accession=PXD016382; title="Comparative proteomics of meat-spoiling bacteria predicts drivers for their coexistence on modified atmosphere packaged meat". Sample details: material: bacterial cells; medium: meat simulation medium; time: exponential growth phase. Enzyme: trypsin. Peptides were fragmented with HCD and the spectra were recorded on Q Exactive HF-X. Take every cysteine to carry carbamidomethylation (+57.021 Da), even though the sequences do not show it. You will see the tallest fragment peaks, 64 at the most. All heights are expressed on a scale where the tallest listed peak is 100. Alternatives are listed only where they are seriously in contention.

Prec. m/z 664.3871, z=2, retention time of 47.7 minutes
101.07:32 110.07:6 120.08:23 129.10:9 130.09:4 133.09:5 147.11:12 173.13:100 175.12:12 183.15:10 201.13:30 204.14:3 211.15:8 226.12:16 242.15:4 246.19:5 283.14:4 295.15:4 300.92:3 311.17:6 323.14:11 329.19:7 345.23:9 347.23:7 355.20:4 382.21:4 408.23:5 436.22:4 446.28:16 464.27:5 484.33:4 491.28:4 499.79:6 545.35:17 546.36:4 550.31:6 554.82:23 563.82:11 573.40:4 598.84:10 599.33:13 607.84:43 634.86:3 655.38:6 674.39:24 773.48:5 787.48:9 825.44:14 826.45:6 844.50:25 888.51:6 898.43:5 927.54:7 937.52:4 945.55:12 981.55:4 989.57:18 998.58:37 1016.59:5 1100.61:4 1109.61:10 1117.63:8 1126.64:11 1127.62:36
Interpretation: LPQTDAELLTVK 0.99
Formula: C59H102N14O20
Share of listed intensity explained: 27%
Backbone bonds with an ion: 9 of 11
Protein: DNA helicase RecQ (recQ, A0A7Z8G3H6)
Organism: Carnobacterium divergens
Order taken from the database: A6-E7
Ions assigned: 101.07 imm Q | 129.10 y1-H2O | 130.09 y1-NH3 | 147.11 y1 | 183.15 a2 | 211.15 b2 | 246.19 y2 | 347.23 y3 | 550.31 y10-H2O²⁺ | 573.40 y5 | 598.84 y11-H2O²⁺ | 599.33 y11-NH3²⁺ | 607.84 y11²⁺ | 655.38 precursor-H2O²⁺ | 773.48 y7 | 888.51 y8 | 989.57 y9 | 1100.61 y10-NH3 | 1117.63 y10